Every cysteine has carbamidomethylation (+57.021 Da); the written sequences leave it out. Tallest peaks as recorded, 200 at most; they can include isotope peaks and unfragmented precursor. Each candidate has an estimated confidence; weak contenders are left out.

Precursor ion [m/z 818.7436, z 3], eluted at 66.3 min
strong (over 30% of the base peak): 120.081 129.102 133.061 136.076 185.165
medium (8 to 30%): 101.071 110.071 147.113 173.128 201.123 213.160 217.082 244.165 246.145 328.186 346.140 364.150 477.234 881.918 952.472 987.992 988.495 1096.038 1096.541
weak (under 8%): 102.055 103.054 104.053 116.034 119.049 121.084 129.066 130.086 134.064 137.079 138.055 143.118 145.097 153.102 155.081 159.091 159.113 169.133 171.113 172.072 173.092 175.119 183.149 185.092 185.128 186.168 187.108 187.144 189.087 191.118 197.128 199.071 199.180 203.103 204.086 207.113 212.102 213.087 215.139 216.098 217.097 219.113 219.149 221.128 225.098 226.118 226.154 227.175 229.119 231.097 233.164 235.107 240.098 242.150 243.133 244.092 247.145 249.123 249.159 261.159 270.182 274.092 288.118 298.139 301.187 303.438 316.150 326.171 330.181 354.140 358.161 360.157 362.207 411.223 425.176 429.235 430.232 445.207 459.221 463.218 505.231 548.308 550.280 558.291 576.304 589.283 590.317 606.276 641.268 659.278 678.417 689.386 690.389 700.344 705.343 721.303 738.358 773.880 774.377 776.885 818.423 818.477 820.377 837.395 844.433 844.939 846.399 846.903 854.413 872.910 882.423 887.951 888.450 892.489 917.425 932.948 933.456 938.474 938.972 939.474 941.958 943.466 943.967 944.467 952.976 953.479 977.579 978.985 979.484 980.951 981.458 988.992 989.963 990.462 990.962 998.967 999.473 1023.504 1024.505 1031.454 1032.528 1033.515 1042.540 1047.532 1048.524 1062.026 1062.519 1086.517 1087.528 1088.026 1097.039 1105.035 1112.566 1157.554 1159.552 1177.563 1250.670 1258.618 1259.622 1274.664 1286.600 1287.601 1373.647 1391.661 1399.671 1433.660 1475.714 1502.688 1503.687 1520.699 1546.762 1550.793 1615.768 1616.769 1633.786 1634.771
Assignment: LVDTFLEDVKNLYHSEAFSIN
How sure: 0.99
Calculated monoisotopic mass: 2453.2115 Da | Share of listed intensity explained: 60% | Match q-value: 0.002 | Taxon: Bos taurus | Peptide ends: one end was not made by the enzyme | Stretches of unproven order: L1-V2, E7-D8, K10-N11, L12-Y13, F18-S19
Fragment matches:
102.06: immonium E
110.07: immonium H
116.03: y1-NH3
120.08: immonium F
121.08: immonium F iso1
133.06: y1
134.06: y1 iso1
136.08: immonium Y
137.08: immonium Y iso1
173.13: int(SI-CO)
185.17: a2
186.17: a2 iso1
189.09: int(DT-CO)
191.12: int(AF-CO)
199.07: int(DT-H2O)
201.12: int(SI)
207.11: int(FS-CO)
213.16: b2
215.14: int(LE-CO)
217.08: int(DT)
217.10: int(FS-H2O)
219.11: int(AF)
221.13: int(TF-CO)
225.10: int(HS)
229.12: y2-NH3
233.16: int(FL-CO)
235.11: int(FS)
243.13: int(LE)
246.15: y2
249.12: int(TF)
261.16: int(FL)
288.12: int(SEA)
316.15: y3-NH3
328.19: b3
346.14: int(DTF-H2O)
354.14: int(HSE)
358.16: int(LED)
362.21: int(TFL)
364.15: int(DTF)
411.22: b4-H2O
425.18: int(HSEA)
429.24: b4
463.22: y4-NH3
477.23: int(DTFL)
505.23: int(FLED)
548.31: a5
558.29: b5-H2O
576.30: b5
689.39: b6
690.39: b6 iso1
844.43: b14^2+
844.94: b14^2+ iso1
887.95: b15^2+
888.45: b15^2+ iso1
933.46: b8
943.47: b16-H2O^2+
943.97: b16-H2O^2+ iso1
944.47: b16-H2O^2+ iso2
952.47: b16^2+
952.98: b16^2+ iso1
953.48: b16^2+ iso2
978.99: b17-H2O^2+
979.48: b17-H2O^2+ iso1
987.99: b17^2+
988.50: b17^2+ iso1
988.99: b17^2+ iso2
1032.53: b9
1096.04: b19-H2O^2+
1096.54: b19-H2O^2+ iso1
1097.04: b19-H2O^2+ iso2
1105.04: b19^2+
1274.66: b11
1550.79: b13

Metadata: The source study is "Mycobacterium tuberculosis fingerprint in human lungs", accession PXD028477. Species in the dataset: Homo sapiens and Mycobacterium tuberculosis H37Rv. enzyme=trypsin. Which instrument? Q Exactive HF-X.